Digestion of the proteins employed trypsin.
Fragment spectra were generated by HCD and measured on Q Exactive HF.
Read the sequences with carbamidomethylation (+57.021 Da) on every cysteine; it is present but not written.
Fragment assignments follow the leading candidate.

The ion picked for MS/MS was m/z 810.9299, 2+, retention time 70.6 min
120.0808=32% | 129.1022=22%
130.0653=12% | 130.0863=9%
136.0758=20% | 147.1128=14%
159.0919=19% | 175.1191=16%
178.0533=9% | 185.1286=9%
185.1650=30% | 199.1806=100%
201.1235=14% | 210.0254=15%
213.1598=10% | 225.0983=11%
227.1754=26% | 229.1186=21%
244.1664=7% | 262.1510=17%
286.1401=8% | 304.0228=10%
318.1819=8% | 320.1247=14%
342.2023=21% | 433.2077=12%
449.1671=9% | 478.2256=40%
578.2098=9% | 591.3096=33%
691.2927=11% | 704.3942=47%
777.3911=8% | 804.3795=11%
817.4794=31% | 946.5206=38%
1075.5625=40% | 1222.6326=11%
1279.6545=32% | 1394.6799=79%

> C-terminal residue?
That is arginine (R).

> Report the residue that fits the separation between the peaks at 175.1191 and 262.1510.
Gap of 87.0319 observed, consistent with residue mass 87.0320 for serine (S).

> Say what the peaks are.
175.1191 -> y_1 +R, 262.1510 -> y_2 +S, 478.2256 -> y_4 +SE, 591.3096 -> y_5 +I, 704.3942 -> y_6 +I, 817.4794 -> y_7 +I, 946.5206 -> y_8 +E, 1075.5625 -> y_9 +E, 1222.6326 -> y_10 +F, 1279.6545 -> y_11 +G, 1394.6799 -> y_12 +D, 227.1754 -> b_2 +II, 342.2023 -> b_3 +D, 804.3795 -> b_7, 199.1806 -> a_2, 201.1235 -> IS internal, 229.1186 -> ID internal, 286.1401 -> IDG internal, 320.1247 -> DGF internal, 433.2077 -> IDGF internal, 449.1671 -> DGFE internal, 120.0808 -> imm(F)

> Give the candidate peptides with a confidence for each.
1. IIDGFEEIIISESR (prob. 99%)

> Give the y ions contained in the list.
y1, y2, y4, y5, y6, y7, y8, y9, y10, y11 and y12.

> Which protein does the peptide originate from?
NACHT, LRR and PYD domains-containing protein 13 (NLRP13, Q86W25), residues 309 to 322.

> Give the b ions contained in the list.
b2, b3 and b7.

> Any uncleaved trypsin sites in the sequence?
None.